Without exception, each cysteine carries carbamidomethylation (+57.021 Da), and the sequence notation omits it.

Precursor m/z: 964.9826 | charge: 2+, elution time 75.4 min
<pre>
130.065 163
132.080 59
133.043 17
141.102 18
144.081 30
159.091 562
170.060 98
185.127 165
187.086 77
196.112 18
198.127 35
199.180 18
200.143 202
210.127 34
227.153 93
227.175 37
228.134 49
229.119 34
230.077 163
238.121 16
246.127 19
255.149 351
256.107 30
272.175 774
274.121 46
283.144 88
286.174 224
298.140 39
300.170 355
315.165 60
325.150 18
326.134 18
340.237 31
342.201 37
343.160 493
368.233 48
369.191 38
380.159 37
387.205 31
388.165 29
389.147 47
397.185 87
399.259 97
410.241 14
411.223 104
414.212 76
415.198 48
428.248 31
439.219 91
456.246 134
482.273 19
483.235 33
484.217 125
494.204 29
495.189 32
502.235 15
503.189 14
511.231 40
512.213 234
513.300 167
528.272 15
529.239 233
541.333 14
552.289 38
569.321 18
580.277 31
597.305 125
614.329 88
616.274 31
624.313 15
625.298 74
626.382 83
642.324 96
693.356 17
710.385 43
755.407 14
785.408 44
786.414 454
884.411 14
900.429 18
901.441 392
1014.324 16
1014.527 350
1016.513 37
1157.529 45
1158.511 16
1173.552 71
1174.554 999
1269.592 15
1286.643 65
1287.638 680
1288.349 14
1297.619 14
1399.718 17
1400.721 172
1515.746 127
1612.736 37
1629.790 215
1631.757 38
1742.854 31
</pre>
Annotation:
m/z 185.127: y1 +R[Label:13C(6)15N(4)]
m/z 286.174: y2 +T
m/z 399.259: y3 +I
m/z 513.300: y4 +N
m/z 626.382: y5 +L
m/z 786.414: y6 +C
m/z 901.441: y7 +D
m/z 1014.527: y8 +L
m/z 1174.554: y9 +C
m/z 1287.638: y10 +L
m/z 1400.721: y11 +L
m/z 1515.746: y12 +D
m/z 1629.790: y13 +N
m/z 300.170: b2 +WL
m/z 414.212: b3 +N
m/z 529.239: b4 +D
m/z 642.324: b5 +L
m/z 755.407: b6 +L
m/z 884.411: y7-NH3
m/z 1157.529: y9-NH3
m/z 397.185: b3-NH3
m/z 511.231: b4-H2O
m/z 512.213: b4-NH3
m/z 624.313: b5-H2O
m/z 625.298: b5-NH3
m/z 272.175: a2
m/z 614.329: a5
m/z 199.180: LL-CO internal
m/z 227.175: LL internal
m/z 228.134: LN internal
m/z 229.119: DL internal
m/z 230.077: ND internal
m/z 246.127: LC-CO internal
m/z 274.121: LC internal
m/z 342.201: DLL internal
m/z 343.160: LND internal
m/z 387.205: LLC internal
m/z 388.165: CLN internal
m/z 389.147: CLD internal
m/z 456.246: LNDL internal
m/z 502.235: DLLC internal
m/z 503.189: DCLN internal
m/z 133.043: imm(C(cam))
m/z 159.091: imm(W)
Best hit: WLNDLLCLDCLNITR[Label:13C(6)15N(4)], probability 99%
Modified residues: a heavy SILAC label on R15
Calculated mass: 1927.9524 Da
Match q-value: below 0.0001
From protein: RNA cytidine acetyltransferase (NAT10, Q9H0A0)
Residues: 480-494
Residues the ladder does not order: W1-L2

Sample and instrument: Sample source (organism): Homo sapiens. Sample details: strain: HEK293T; material: nuclear extract pull-down; extract: mononucleosome pull-down, in-gel digest; bait: H2AK119ub1 mononucleosome and unmodified H2A mononucleosome mixed. Enzyme used for proteolysis: trypsin. The instrument in this experiment was Q Exactive; ions were fragmented by HCD.